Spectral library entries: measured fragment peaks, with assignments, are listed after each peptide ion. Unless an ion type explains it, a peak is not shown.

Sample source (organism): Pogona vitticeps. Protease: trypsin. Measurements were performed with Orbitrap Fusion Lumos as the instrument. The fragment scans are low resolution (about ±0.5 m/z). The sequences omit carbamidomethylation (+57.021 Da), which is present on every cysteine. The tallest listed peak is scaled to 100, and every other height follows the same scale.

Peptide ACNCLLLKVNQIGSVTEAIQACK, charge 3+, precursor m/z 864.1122
619.5:28 "y5"
690.5:26 "y6"
732.5:26 "b6"
809.7:27 "y15++"
828.5:28 "b7-NH3"
845.6:42 "b7"
873.6:31 "y16++"
920.6:65 "y8"
951.4:32 "b17++"
955.5:25 "b8-H2O"
1019.7:38 "y9"
1106.7:37 "y10"
1163.7:100 "y11"
1186.7:30 "b10"
1276.7:34 "y12"
1314.7:25 "b11"
Assignment confidence: almost certain

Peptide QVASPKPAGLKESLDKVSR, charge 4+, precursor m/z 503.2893
200.3:8 "a2"
299.1:5 "b3"
361.4:9 "y3"
368.3:9 "b4-H2O"
467.6:57 "y13+++ or y8++"
489.5:10 "y4"
531.5:10 "y9++"
542.8:29 "y15+++"
571.4:22 "y16+++"
589.2:26 "y17-H2O+++"
595.2:30 "b12-H2O++ or y17+++"
616.5:15 "y11++"
652.1:17 "y12++"
700.7:100 "y13++"
1061.6:4 "y9"
Assignment confidence: almost certain

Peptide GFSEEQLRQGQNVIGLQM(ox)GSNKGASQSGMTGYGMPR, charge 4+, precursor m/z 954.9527
623.4:13 "y5"
680.4:32 "y6"
737.4:19 "b13++"
781.5:37 "y7"
822.6:16 "b15++"
893.6:33 "y18++"
912.5:18 "y8"
967.2:36 "y19++"
969.5:27 "y9"
1031.1:26 "y20++"
1056.6:36 "y10"
1075.6:22 "b9"
1116.3:100 "y22++"
1172.8:75 "y23++"
1205.3:23 "y34+++"
1260.7:18 "b11"
1271.6:22 "y12"
1273.8:14 "b24++"
1374.7:14 "b12"
1399.7:20 "y14"
1473.7:21 "b13"
1586.9:21 "b14"
Assignment confidence: almost certain